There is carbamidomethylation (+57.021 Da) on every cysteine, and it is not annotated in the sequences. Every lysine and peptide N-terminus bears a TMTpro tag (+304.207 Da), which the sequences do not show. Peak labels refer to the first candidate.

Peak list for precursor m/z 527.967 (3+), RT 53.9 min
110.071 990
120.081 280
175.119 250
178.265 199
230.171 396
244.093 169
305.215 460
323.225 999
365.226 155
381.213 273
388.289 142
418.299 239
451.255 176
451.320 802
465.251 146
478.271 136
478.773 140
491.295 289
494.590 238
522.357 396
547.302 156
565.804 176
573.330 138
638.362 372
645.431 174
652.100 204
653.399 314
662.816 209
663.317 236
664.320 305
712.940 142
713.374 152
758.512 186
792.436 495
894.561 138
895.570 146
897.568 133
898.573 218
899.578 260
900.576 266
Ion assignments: {"451.320": "y1", "522.357": "y2", "653.399": "y3", "491.295": "b1", "638.362": "b2", "792.436": "b4", "465.251": "b5++", "110.071": "immonium H", "120.081": "immonium F", "305.215": "whole tag"}
Top candidate: WFPGHMAK, 0.99
Mods: only the fixed ones | Chemical formula: C63[13C]14H114N14[15N]4O15S | Calculated monoisotopic mass: 1580.8783 Da | Intensity explained: 40% | Bond coverage: 6 of 7 | Protein: Mitochondrial ribosome-associated GTPase 1 (Mtg1, Q8R2R6) | Residues: 29-36 | Species: Mus musculus

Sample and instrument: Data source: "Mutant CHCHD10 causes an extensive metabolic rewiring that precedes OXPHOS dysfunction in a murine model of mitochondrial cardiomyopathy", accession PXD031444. Sample from Mus musculus. Experimental condition: material: heart. The peptides come from proteins digested with trypsin. The spectra come from Orbitrap Fusion Lumos, and fragmentation was by HCD.